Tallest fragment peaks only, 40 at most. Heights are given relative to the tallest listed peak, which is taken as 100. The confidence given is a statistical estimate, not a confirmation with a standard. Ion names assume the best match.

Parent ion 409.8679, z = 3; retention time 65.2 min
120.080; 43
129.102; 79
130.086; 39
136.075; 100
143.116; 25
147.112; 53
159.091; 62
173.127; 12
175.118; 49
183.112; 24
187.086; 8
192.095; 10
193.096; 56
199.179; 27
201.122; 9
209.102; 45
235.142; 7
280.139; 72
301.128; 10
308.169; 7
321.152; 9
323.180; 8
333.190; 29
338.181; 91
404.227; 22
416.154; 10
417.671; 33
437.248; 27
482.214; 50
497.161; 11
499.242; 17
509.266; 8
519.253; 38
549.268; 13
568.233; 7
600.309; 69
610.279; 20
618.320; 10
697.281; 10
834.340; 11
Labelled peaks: y(1)-H2O (129.102) | y(1)-NH3 (130.086) | y(1) (147.112) | W immonium (159.091) | b(2) (209.102) | b(3) (280.139) | y(2) (333.190) | y(3) (404.227) | b(5) (482.214) | y(4) (519.253) | y(5)-H2O (600.309) | b(6) (610.279) | y(5) (618.320)
Matches:
1. AHAMAQVDAWK: 0.99
Error: -3.9 ppm
Matched intensity: 48%
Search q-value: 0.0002

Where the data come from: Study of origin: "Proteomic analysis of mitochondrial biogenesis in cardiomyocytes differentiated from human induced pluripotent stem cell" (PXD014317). The study's record names Homo sapiens and Mus musculus. Protein cleavage by trypsin. The instrument was Q Exactive.